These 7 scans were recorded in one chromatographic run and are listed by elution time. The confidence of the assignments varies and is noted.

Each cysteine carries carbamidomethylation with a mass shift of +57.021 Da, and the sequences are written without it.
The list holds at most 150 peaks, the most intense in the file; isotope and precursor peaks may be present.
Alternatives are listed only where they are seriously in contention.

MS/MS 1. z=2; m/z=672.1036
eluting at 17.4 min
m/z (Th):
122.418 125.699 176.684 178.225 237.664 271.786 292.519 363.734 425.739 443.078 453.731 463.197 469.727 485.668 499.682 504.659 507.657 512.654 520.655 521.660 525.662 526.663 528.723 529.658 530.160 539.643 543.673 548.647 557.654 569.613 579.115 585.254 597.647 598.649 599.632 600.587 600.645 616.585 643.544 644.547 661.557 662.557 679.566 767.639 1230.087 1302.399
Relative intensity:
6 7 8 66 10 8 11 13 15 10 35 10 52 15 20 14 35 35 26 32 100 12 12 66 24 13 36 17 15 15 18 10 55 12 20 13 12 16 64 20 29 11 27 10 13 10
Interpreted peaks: -
Best candidate: unassigned

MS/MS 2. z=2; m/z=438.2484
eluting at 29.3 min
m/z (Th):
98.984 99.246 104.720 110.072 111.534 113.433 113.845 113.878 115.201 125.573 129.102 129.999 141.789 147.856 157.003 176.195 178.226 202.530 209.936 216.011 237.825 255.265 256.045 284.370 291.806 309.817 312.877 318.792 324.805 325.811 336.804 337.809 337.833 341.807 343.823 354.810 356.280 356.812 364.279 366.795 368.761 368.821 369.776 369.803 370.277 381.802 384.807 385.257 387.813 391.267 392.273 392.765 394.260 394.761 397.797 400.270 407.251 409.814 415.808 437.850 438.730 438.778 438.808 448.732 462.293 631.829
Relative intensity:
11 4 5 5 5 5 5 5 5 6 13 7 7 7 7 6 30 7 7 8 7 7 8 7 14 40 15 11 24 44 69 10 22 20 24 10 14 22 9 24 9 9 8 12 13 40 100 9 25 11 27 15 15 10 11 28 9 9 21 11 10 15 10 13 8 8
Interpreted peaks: -
Best candidate: unknown

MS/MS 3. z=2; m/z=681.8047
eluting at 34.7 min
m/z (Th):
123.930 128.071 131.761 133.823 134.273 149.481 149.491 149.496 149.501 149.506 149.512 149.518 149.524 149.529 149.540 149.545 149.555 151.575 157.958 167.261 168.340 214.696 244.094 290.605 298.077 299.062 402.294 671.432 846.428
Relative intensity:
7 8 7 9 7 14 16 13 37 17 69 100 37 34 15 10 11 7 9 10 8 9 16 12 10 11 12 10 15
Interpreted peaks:
- 846.428: y7
- 244.094: b2
Best candidate: NEDGTVEDNLEK (about even)

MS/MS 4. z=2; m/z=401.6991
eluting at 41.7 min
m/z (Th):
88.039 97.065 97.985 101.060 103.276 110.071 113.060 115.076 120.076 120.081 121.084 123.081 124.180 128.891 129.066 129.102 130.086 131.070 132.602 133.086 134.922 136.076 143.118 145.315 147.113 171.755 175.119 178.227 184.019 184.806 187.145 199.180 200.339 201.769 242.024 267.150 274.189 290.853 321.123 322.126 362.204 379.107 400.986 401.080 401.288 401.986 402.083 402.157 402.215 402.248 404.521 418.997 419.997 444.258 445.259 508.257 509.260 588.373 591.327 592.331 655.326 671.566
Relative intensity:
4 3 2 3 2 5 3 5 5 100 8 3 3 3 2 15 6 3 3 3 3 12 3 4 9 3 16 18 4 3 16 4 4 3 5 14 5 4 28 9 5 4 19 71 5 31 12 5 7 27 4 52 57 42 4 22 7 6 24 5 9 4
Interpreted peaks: -
Best candidate: no peptide assigned

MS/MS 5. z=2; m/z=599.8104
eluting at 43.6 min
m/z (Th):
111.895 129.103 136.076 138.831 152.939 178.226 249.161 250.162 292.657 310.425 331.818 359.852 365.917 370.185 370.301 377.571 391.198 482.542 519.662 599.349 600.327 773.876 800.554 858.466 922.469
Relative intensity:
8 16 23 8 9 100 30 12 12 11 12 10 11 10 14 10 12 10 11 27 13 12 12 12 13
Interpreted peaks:
- 922.469: y8
- 391.198: b3
- 129.103: y1-H2O
- 858.466: y8-CH4SO
- 249.161: a2
- 136.076: imm. Y
- 250.162: a2 isotope
Best candidate: LYNLNTSVM[Oxidation]K (about even)

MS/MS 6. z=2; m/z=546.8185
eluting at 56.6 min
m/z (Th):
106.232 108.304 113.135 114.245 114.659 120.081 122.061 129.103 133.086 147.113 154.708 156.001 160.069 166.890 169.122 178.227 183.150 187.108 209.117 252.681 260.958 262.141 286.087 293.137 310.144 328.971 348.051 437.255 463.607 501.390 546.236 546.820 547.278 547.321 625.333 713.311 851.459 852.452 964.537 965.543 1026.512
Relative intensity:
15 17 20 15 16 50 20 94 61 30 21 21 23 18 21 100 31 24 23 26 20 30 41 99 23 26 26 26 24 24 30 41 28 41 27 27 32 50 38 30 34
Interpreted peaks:
- 147.113: y1
- 262.141: y2
- 851.459: y7
- 964.537: y8
- 129.103: y1-H2O
- 546.820: p++
- 120.081: imm. F
- 547.321: p++ isotope
- 965.543: y8 isotope
Best candidate: KLDFLTLDK (more likely than not)

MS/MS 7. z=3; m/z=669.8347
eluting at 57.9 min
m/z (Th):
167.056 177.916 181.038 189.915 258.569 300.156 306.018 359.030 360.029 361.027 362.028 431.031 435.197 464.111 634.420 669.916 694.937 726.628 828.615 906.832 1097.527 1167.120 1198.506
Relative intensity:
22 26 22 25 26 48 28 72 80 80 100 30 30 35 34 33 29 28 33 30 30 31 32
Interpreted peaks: -
Best candidate: no confident match

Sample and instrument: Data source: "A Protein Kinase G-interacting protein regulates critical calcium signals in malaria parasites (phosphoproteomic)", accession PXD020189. The sample was taken from Plasmodium berghei ANKA. Recorded for this sample: strain: ANKA. Digest: trypsin. Instrument of acquisition: Orbitrap Fusion Lumos.